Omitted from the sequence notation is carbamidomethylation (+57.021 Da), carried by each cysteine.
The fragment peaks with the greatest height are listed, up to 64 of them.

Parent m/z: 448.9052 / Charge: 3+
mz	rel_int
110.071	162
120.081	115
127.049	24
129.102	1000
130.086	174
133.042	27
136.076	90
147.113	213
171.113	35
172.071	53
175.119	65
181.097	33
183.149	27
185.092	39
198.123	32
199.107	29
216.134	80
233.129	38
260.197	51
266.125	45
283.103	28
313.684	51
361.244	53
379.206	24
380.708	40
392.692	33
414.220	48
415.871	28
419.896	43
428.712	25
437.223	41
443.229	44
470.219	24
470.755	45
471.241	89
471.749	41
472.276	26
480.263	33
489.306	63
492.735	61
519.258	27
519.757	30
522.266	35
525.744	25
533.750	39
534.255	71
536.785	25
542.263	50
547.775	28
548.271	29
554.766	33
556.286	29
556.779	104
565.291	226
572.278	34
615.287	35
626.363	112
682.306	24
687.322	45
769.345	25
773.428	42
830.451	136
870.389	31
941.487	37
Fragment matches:
147.113 y(1)
260.197 y(2)
361.244 y(3)
489.306 y(4)
626.363 y(5)
313.684 y(5)^2+
773.428 y(6)
830.451 y(7)
536.785 y(9)^2+
565.291 y(10)^2+
419.896 y(11)^3+
216.134 b(2)
572.278 b(6)
492.735 b(9)^2+
129.102 y(1)-H2O
130.086 y(1)-NH3
472.276 y(4)-NH3
941.487 y(8)-NH3
470.755 y(8)-H2O^2+
471.241 y(8)-NH3^2+
556.286 y(10)-H2O^2+
556.779 y(10)-NH3^2+
198.123 b(2)-H2O
199.107 b(2)-NH3
534.255 b(10)-H2O^2+
443.229 parent-NH3^3+
172.071 internal-GN
266.125 internal-HQ
110.071 imm. H
120.081 imm. F
First choice: SKGNQGFHQTLK
Estimated confidence: 99%
Theoretical neutral mass: 1343.6946 Da; Error: -0.6 ppm; Intensity explained: 73%; Residues the ladder does not order: N4-Q5

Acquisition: Sample details: run type: standard. Fragmentation mode: HCD. Source: synthetic peptides.